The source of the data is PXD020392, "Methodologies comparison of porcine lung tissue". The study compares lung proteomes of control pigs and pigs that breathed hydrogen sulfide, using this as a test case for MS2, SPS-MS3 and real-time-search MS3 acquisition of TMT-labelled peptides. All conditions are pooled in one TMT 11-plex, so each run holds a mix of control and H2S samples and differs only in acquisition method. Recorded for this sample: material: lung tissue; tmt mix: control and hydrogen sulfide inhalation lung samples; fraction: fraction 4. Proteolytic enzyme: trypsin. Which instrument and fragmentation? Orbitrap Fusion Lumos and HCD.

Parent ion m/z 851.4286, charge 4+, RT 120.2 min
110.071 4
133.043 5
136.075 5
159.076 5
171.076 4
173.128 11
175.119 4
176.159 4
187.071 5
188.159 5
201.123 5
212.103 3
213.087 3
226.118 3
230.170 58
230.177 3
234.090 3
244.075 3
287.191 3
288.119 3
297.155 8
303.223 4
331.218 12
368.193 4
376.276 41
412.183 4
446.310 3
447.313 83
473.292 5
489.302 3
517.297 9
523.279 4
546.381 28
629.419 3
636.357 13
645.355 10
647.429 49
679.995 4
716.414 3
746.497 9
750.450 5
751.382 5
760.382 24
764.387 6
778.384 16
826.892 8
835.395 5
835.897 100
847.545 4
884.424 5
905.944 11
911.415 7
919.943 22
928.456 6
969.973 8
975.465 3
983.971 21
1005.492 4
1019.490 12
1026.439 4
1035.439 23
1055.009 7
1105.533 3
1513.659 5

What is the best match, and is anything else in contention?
{"(+229.16)-TWQDC(+57.02)DYK(+229.16)DPAQAATGEC(+57.02)TVTVAK(+229.16)": "99%"}

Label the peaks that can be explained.
376.276: y1
447.313: y2
546.381: y3
647.429: y4
746.497: y5
847.545: y6
331.218: b1
517.297: b2
645.355: b3
760.382: b4
1035.439: b6
778.384: b8²⁺
835.897: b9²⁺
884.424: b10²⁺
919.943: b11²⁺
983.971: b12²⁺
1019.490: b13²⁺
1055.009: b14²⁺
1105.533: b15²⁺
629.419: y4-H2O
826.892: b9-H2O²⁺
975.465: b12-NH3²⁺
303.223: a1
489.302: a2
159.076: int. TG
173.128: int. TV-CO
187.071: int. GE
201.123: int. TV
213.087: int. DP
288.119: int. TGE
297.155: int. PAQ
368.193: int. PAQA
412.183: int. DPAQ
473.292: int. K(+229.16)D
636.357: int. DYK(+229.16)
751.382: int. DYK(+229.16)D
133.043: C(cam) immonium
136.075: Y immonium
230.170: intact tag

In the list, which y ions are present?
y1, y2, y3, y4, y5 and y6.

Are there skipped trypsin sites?
The missed-cleavage count is 1, with no cut after K8.

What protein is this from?
Thiol proteinase inhibitor (KNG1, A0A8D1R1V5), residues 90 to 113; it is shared, with other genes numbering 2.